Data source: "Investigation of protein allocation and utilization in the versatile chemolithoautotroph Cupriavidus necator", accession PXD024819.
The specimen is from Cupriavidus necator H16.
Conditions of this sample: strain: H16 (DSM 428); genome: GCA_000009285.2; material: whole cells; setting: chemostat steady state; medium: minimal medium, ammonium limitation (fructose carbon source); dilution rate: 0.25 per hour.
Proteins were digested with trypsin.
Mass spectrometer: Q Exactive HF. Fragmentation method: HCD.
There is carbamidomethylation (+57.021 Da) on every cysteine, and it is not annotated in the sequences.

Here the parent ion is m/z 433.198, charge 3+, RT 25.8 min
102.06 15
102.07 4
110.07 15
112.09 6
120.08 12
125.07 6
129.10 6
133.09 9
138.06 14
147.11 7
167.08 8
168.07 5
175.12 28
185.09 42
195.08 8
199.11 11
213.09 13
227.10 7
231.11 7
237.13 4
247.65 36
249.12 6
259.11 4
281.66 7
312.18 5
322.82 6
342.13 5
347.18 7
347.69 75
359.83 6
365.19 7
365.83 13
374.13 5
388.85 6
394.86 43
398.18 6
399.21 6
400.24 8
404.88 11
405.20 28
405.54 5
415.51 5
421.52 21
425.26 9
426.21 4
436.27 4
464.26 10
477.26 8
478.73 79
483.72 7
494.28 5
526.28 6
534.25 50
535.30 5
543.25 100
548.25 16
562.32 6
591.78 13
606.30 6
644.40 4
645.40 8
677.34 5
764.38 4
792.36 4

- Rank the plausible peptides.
  DPEFDAEYRR (0.99)

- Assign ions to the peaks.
  - 102.06: imm(E)
- 112.09: imm(R-NH3)
- 120.08: imm(F)
- 175.12: y1
- 185.09: a2
- 195.08: b2-H2O
- 199.11: int(PE-CO)
- 213.09: b2
- 227.10: int(PE)
- 247.65: y3^2
- 342.13: b3
- 347.69: y5^2
- 394.86: y9^3
- 405.20: y6^2
- 477.26: y3-NH3
- 478.73: y7^2
- 494.28: y3
- 534.25: y8-H2O^2
- 543.25: y8^2
- 591.78: y9^2
- 606.30: y4-NH3
- 677.34: y5-NH3
- 792.36: y6-NH3